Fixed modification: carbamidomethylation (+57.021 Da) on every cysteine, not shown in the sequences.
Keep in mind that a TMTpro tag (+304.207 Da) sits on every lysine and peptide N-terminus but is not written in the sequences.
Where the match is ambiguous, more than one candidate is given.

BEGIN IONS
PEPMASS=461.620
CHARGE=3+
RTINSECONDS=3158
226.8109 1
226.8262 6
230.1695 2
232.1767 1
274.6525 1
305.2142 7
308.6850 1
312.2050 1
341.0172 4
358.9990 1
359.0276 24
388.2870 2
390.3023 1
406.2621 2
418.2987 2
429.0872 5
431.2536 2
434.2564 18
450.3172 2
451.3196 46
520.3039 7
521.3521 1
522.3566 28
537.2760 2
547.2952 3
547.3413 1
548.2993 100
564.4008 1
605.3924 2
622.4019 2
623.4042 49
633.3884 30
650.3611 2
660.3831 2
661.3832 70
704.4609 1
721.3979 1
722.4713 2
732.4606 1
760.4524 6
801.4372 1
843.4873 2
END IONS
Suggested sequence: ENLVTAK [0.99]
Formula: C49[13C]14H109N11[15N]4O18
Monoisotopic mass: 1381.8426 Da
Bond coverage: 6 of 6
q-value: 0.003
Order taken from the database: none
Fragment annotation: intact tag (305.2142); y3++ (312.2050); a1 (406.2621); b1 (434.2564); y1 (451.3196); a2 (520.3039); y2 (522.3566); b2 (548.2993); y3-H2O (605.3924); y3 (623.4042); a3 (633.3884); b3 (661.3832); y4-H2O (704.4609); y4 (722.4713); a4 (732.4606); b4 (760.4524); b5-H2O (843.4873)

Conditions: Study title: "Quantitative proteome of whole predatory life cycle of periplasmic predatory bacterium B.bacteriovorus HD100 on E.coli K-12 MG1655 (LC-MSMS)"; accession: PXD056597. Taxon: Bdellovibrio bacteriovorus HD100. Recorded for this sample: strain: HD100 and K-12 MG1655; material: cell pellet; genotype: wild type; medium: Ca/HEPES buffer. The protease here was trypsin. Measurements were performed with Orbitrap Fusion Lumos as the instrument.